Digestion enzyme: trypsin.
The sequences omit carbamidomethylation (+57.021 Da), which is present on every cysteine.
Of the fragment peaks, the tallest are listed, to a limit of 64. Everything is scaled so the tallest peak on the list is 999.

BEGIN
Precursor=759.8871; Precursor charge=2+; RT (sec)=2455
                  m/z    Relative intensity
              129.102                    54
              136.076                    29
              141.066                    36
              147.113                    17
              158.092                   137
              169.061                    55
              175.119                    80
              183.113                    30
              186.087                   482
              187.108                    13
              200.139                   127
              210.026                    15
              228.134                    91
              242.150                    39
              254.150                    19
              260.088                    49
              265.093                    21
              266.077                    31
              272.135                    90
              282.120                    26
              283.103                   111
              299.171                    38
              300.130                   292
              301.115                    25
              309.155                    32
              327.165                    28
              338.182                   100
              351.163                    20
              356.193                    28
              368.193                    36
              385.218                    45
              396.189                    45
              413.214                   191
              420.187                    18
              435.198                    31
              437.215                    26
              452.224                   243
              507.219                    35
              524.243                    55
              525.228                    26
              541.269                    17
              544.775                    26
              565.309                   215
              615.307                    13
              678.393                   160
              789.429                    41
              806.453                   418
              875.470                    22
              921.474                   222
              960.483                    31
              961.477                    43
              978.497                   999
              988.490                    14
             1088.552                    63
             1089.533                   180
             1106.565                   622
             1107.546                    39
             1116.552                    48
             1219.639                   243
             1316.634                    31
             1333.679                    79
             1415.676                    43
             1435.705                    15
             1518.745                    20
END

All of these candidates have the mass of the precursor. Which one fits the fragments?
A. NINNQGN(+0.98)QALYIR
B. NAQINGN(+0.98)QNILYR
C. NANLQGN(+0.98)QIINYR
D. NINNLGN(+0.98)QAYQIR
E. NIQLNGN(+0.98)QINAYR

NANLQGN(+0.98)QIINYR, labeled C.

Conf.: very high
Interpreted peaks: 136.076 [immonium Y] | 158.092 [a2] | 169.061 [b2-NH3] | 175.119 [y1] | 186.087 [b2] | 200.139 [internal NL-CO] | 228.134 [internal NL] | 242.150 [internal LQ] | 272.135 [a3] | 282.120 [b3-H2O] | 283.103 [b3-NH3] | 299.171 [internal ANL] | 300.130 [b3] | 301.115 [internal QGN(+0.98)] | 338.182 [y2] | 356.193 [internal NLQ] | 385.218 [a4] | 396.189 [b4-NH3] | 413.214 [b4] | 435.198 [y3-NH3] | 452.224 [y3] | 524.243 [b5-NH3] | 541.269 [b5] | 565.309 [y4] | 678.393 [y5] | 789.429 [y6-NH3] | 806.453 [y6] | 921.474 [y7] | 961.477 [y8-NH3] | 978.497 [y8] | 1089.533 [y9-NH3] | 1106.565 [y9] | 1219.639 [y10] | 1333.679 [y11]